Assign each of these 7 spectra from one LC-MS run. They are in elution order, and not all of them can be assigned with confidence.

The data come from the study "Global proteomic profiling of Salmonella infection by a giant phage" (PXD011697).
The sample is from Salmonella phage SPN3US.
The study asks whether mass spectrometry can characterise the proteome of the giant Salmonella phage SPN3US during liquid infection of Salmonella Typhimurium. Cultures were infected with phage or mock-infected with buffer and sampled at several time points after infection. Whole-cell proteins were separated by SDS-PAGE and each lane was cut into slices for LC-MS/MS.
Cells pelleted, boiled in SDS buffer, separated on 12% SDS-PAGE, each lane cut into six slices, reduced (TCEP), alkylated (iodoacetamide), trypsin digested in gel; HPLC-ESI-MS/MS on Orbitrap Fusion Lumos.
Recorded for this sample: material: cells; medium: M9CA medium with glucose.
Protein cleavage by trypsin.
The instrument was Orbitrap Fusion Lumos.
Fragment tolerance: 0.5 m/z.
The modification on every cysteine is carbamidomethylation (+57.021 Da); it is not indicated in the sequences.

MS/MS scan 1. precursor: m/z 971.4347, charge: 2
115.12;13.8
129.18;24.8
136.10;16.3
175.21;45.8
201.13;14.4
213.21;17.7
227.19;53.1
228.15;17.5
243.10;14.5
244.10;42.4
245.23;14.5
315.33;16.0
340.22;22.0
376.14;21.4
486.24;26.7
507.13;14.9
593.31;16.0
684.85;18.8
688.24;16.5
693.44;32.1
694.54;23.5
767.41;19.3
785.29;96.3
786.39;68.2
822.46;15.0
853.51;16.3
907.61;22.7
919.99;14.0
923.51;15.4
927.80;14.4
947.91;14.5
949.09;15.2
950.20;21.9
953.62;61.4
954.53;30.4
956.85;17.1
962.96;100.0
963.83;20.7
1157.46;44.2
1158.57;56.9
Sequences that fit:
  SRIEDSD[Dehydrated]YATEVSNMSR (likely, 65%)
  SRIED[Dehydrated]SDYATEVSNMSR (long shot, 15%)
  SRIEDS[Dehydrated]DYATEVSNMSR (long shot, 5%)
The fragments leave the site open.
Precursor neutral mass: 1940.855 Da
Fragment annotation, assuming the first:
  136.10 immonium Y
  175.21 y1
  244.10 b2
  340.22 b3-NH3
  376.14 y3-NH3
  486.24 b4
  507.13 y4
  688.24 b6
  693.44 y6
  767.41 b7-H2O
  785.29 b7
  822.46 y7
  923.51 y8
  927.80 y16++
  1157.46 y10

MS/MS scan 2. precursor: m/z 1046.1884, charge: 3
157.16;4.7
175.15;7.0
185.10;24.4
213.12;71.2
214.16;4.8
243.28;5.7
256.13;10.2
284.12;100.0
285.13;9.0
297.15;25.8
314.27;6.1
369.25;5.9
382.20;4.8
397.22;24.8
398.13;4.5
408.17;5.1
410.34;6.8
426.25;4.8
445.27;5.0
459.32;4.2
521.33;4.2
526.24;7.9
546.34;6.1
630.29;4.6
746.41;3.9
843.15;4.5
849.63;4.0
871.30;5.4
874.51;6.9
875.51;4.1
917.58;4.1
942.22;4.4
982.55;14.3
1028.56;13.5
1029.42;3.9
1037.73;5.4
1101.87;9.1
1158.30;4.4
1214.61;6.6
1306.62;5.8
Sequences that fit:
  [Delta:H(2)C(2)]-DAAIEPAQIGYVNAHGTSTPAGDKAETQAVK (toss-up, 40%)
  none of these (toss-up, 60%)
Precursor neutral mass: 3135.543 Da
Fragment annotation:
  185.10 a2
  213.12 b2
  256.13 a3
  284.12 b3
  369.25 a4
  397.22 b4
  398.13 b4 isotope
  445.27 y4
  526.24 b5
  546.34 y5
  746.41 y7
  849.63 y17++
  874.51 y8
  875.51 y8 isotope
  942.22 y19++
  982.55 y20-H2O++
  1028.56 y10-H2O
  1029.42 y10-H2O isotope
  1101.87 y22++
  1158.30 y23++
  1214.61 y12
  1306.62 y26++

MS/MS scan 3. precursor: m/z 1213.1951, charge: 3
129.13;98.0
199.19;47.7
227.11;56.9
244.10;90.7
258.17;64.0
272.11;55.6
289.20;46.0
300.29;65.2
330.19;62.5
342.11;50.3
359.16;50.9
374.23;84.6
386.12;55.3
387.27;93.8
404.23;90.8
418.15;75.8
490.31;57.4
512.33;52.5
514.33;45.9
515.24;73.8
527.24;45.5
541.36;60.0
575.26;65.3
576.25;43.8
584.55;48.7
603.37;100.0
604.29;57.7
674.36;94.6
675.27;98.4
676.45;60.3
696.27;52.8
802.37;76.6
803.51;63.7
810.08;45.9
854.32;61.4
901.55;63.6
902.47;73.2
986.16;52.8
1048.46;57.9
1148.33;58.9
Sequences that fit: unknown
Precursor neutral mass: 3636.563 Da

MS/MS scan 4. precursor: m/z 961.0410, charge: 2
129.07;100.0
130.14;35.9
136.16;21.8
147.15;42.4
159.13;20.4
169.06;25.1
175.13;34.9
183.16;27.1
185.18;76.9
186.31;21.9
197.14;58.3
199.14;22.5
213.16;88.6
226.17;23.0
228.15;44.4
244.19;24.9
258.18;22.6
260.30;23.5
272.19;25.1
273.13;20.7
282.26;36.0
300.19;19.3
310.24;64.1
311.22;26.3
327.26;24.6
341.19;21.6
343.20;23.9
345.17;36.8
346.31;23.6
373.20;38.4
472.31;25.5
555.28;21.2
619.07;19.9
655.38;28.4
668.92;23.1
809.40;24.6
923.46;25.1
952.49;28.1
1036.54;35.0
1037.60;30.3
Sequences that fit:
  VIVSGEWLLNHNGQLIK at M+1 (very likely, 90%)
PTMs: none
Explained intensity: 40%
Precursor neutral mass: 1920.067 Da (M+1 peak)
Fragment annotation:
  129.07 y1-H2O
  147.15 y1
  159.13 immonium W
  185.18 a2
  213.16 b2
  260.30 y2
  373.20 y3
  655.38 y6-NH3
  809.40 y7
  923.46 y8
  952.49 precursor-NH3++
  1036.54 y9

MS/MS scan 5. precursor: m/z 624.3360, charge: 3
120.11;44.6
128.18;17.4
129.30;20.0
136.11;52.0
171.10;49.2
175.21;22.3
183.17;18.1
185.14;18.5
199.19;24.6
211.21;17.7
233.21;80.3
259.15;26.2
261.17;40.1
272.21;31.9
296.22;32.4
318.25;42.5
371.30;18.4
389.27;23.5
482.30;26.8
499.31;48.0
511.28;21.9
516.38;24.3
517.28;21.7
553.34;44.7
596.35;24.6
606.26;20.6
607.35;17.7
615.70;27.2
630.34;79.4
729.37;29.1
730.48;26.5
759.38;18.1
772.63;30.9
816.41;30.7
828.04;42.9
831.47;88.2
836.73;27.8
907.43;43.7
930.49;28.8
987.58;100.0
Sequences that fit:
  VVQDELDKAINEVLER at M+1 (likely, 65%)
  none of these (long shot, 35%)
Precursor neutral mass: 1869.986 Da (M+1 peak)
Fragment annotation:
  171.10 a2
  175.21 y1
  199.19 b2
  516.38 y4
  553.34 b5-H2O
  759.38 y6
  772.63 y13++
  836.73 y14++

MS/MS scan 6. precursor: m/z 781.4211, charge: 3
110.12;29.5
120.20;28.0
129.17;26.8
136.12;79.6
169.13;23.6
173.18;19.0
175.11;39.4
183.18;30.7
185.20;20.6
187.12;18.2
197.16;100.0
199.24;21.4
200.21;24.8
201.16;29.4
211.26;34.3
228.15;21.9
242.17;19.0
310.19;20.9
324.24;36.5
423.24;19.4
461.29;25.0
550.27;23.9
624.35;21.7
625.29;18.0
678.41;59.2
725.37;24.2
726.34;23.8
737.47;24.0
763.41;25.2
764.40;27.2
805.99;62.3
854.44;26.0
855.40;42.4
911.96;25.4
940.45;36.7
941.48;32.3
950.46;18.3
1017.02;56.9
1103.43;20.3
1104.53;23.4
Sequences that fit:
  [Delta:H(2)C(2)]-LGIPLLVHGEVTHADVDIFDR (very likely, 85%)
  none of these (long shot, 15%)
PTMs: an acetaldehyde adduct on the N-terminus
Precursor mass error: -0.7 ppm
Explained intensity: 46%
Precursor neutral mass: 2341.241 Da
Fragment annotation:
  110.12 immonium H
  120.20 immonium F
  169.13 a2
  175.11 y1
  197.16 b2
  310.19 b3
  550.27 y4
  678.41 y18+++
  737.47 y13++
  764.40 y6
  805.99 y14++
  855.40 y15++
  911.96 y16++
  950.46 y8
  1017.02 y18++

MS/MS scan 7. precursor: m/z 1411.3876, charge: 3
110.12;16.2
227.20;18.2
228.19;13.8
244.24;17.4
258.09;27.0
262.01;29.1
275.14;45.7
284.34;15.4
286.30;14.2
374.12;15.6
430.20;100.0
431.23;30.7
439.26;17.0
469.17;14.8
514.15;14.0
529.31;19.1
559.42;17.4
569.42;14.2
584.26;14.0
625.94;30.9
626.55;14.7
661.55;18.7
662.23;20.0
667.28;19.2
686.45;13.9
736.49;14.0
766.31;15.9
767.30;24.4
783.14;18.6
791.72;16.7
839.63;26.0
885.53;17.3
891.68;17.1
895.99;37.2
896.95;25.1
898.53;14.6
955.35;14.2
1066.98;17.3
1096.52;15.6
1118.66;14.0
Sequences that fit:
  HHQTYVNNANAALENLPEFASLPVEELITKLDQVPADK at M+3 (long shot, 35%)
  HHQTYVNNANAALEN[Deamidated]LPEFASLPVEELITKLDQVPADK at M+2 (long shot, 10%)
  HHQTYVNN[Deamidated]ANAALENLPEFASLPVEELITKLDQVPADK at M+2 (long shot, 10%)
  HHQTYVN[Deamidated]NANAALENLPEFASLPVEELITKLDQVPADK at M+2 (long shot, 10%)
  none of these (long shot, 35%)
Either deamidation, or the instrument picked a heavier isotope.
Precursor neutral mass: 4231.141 Da (M+3 peak)
Fragment annotation, assuming the first:
  110.12 immonium H
  262.01 y2
  275.14 b2
  430.20 y4
  431.23 y4 isotope
  529.31 y5
  625.94 b11++
  661.55 b12++
  667.28 b5
  766.31 b6
  839.63 b15++
  885.53 y8
  895.99 b16++
  1096.52 y10-H2O